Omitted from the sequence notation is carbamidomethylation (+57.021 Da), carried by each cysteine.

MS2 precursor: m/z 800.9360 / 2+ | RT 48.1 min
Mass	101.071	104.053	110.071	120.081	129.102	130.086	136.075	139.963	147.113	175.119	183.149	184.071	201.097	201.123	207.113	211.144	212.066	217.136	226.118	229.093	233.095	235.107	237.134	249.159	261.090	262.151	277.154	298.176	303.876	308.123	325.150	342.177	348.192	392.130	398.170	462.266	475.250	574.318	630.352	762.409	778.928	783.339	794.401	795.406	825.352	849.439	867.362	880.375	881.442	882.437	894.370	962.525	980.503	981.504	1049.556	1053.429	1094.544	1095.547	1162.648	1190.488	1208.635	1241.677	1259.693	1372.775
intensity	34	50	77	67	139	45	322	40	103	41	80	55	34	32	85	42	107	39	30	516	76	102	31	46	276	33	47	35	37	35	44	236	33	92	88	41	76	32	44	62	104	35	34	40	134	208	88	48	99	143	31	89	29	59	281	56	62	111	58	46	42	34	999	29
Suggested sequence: NNLPISISSNVSISR (very strong)
Share of listed intensity explained: 49% | Bonds covered: 10 of 14 | Source protein: Titin (TTN, Q8WZ42) | Protein's organism: Homo sapiens | Observed mass: 1599.857 Da | Residues whose order the peaks leave open: S9-V11, S12-I13
Interpreted peaks: y1 175.119 | internal LP-CO 183.149 | a2 201.097 | internal IS 201.123 | internal LP 211.144 | b2-NH3 212.066 | b2 229.093 | y2 262.151 | internal PIS 298.176 | b3-NH3 325.150 | b3 342.177 | y4 462.266 | y12++ 630.352 | y7 762.409 | y8 849.439 | y9 962.525 | y10 1049.556 | y11 1162.648 | b12-H2O 1208.635 | y12-H2O 1241.677 | y12 1259.693 | y13 1372.775
Probable co-eluting peptide: MEMINVSGYVAQEK (2+, m/z 799.88): y1 147.113 | b2 261.090 | b3 392.130 | y4 475.250 | y5 574.318 | y7 794.401 | y9 980.503 | y10 1094.544

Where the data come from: organism=Homo sapiens. Experimental condition: material: right atrium biopsy; clinical group: mitral valve regurgitation; fraction: 4. The digest was prepared with trypsin. Data were collected with HCD fragmentation on Q Exactive.